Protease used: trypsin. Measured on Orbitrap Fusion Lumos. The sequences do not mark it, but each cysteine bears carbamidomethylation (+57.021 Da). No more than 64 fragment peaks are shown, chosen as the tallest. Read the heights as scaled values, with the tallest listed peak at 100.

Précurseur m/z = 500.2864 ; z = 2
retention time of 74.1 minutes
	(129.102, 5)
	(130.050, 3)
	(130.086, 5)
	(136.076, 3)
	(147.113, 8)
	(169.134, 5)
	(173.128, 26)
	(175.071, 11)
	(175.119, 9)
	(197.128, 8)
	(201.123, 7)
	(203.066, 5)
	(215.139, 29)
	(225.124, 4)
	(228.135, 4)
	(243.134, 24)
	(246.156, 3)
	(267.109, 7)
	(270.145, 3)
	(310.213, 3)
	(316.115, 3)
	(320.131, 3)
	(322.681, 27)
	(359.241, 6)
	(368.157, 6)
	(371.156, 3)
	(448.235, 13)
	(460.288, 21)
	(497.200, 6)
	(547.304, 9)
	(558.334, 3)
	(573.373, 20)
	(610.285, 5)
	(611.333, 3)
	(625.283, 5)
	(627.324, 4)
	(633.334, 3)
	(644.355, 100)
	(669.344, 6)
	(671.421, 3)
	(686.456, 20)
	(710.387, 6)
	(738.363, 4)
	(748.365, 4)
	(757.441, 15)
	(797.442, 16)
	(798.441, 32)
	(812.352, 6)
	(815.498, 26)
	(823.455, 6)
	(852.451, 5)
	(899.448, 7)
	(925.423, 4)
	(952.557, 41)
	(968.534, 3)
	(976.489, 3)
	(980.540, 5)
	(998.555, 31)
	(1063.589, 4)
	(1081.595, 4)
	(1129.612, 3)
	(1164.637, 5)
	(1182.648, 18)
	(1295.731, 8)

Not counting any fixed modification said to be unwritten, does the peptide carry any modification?
No modification to report.

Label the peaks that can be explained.
175.12 (y1), 215.14 (a2), 225.12 (b2-H2O), 243.13 (b2), 310.21 (internal-IPV), 322.68 (y5²⁺), 448.24 (y3), 547.30 (y4), 627.32 (y5-NH3), 644.36 (y5), 757.44 (y6)

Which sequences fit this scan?
EIIPVLCR
Probability correct: 99%
Lower-ranked matches: none
Probably co-isolated: DSITEHEIITLAR, 3+, precursor 499.94. Ions: 203.07 (b2), 246.16 (y2), 359.24 (y3), 460.29 (y4), 573.37 (y5), 686.46 (y6), 815.50 (y7), 925.42 (b8), 952.56 (y8), 1182.65 (y10), 1295.73 (y11)